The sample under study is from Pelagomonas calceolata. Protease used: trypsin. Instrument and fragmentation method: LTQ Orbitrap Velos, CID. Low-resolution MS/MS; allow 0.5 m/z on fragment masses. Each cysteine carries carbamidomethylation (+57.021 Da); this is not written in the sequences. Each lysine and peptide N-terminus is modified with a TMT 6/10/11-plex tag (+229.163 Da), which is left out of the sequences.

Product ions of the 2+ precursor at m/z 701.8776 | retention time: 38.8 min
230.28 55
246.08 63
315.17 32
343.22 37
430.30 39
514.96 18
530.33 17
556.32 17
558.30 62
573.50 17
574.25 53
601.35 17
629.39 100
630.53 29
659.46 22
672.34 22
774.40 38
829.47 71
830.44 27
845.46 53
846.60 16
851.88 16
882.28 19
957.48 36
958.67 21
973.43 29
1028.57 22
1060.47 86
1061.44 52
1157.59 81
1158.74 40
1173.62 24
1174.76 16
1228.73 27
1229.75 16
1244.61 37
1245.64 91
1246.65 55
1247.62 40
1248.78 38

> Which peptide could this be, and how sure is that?
LSQAAEQAEAR, 99%

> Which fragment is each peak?
246.08,y2
574.25,y5
774.40,y7
845.46,y8
973.43,y9
1060.47,y10
343.22,b1
430.30,b2
558.30,b3
629.39,b4
829.47,b6
957.48,b7
1028.57,b8
1157.59,b9
1228.73,b10
556.32,y5-18
315.17,a1
530.33,a3
601.35,a4
630.53,b4 M+1
830.44,b6 M+1
846.60,y8 M+1
958.67,b7 M+1
1061.44,y10 M+1
1158.74,b9 M+1
1229.75,b10 M+1

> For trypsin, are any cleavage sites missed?
There are none.

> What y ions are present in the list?
y2, y5, y7, y8, y9 and y10.

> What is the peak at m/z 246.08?
What appears at m/z 246.08 is y2, namely the last 2 residues (AR), charge 1+.